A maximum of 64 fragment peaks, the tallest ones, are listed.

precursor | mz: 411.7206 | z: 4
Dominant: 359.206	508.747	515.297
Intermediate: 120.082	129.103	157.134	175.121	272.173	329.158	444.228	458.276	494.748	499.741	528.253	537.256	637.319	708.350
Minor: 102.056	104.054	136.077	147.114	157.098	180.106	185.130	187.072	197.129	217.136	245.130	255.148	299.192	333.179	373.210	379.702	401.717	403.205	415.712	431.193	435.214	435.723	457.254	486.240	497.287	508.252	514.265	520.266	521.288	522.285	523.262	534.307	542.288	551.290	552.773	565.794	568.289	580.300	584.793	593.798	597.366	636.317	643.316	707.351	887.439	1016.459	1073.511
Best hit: RGDKPFEGEIGVSPR
Match confidence: very high, 99%
Calculated mass: 1642.8427 Da
Precursor mass error: +6.4 ppm
Matched intensity: 62%
Backbone bonds with an ion: 10 of 14
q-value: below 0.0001
Precursor neutral mass: 1642.853 Da
Residues whose order the peaks leave open: R1-D3, P5-E7
Labelled peaks:
m/z 102.056: E immonium
m/z 120.082: F immonium
m/z 129.103: int GV-CO
m/z 157.098: int GV
m/z 175.121: y1+
m/z 180.106: y3++
m/z 187.072: int EG
m/z 217.136: int PF-CO
m/z 245.130: int PF
m/z 255.148: y2-NH3+
m/z 272.173: y2+
m/z 329.158: b3+
m/z 359.206: y3+
m/z 415.712: b7++
m/z 431.193: int PFEG
m/z 435.214: b8-H2O++
m/z 444.228: b8++
m/z 457.254: b4+
m/z 458.276: y4+
m/z 497.287: y5-H2O+
m/z 499.741: b9-H2O++
m/z 508.747: b9++
m/z 515.297: y5+
m/z 584.793: b11-H2O++
m/z 593.798: b11++
m/z 707.351: y13-NH3++
m/z 887.439: b8+

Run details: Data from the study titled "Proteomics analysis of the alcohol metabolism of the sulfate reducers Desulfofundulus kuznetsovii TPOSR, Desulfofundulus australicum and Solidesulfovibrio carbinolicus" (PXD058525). Digestion protease: trypsin. Recorded with HCD fragmentation (instrument: Orbitrap Exploris 480).